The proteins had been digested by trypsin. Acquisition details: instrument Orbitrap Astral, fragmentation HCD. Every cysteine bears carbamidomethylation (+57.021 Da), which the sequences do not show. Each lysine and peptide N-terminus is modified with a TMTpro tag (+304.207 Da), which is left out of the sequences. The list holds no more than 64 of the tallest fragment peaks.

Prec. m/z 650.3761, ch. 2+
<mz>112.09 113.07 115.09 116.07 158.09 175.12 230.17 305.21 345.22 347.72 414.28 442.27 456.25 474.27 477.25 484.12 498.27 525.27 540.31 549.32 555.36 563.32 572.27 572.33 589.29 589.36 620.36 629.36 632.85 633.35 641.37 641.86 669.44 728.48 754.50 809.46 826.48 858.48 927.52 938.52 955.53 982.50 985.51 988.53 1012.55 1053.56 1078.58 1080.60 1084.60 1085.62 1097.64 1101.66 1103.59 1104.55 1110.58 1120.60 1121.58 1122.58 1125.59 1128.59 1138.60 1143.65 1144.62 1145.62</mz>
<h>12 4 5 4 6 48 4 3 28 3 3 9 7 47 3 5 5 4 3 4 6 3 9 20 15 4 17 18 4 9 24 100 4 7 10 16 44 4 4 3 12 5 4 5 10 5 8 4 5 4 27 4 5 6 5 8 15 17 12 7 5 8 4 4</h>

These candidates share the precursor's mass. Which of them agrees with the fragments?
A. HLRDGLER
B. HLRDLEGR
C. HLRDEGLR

Choose C, HLRDEGLR. Number of matched b and y ions: 8 for A, 8 for B and 11 for C.

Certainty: confident
Peak identities: precursor-NH3++ at 641.86, y1 at 175.12, y4 at 474.27, b4 at 826.48, y3 at 345.22, precursor-H2O++ at 641.37, b4-NH3 at 809.46, y5 at 589.29, imm R-NH3 at 112.09, b5 at 955.53, b6 at 1012.55, y5-NH3 at 572.27, b1 at 442.27, y4-H2O at 456.25, y1-NH3 at 158.09, b2 at 555.36, y7 at 858.48, cleaved tag at 305.21, a1 at 414.28, b7++ at 563.32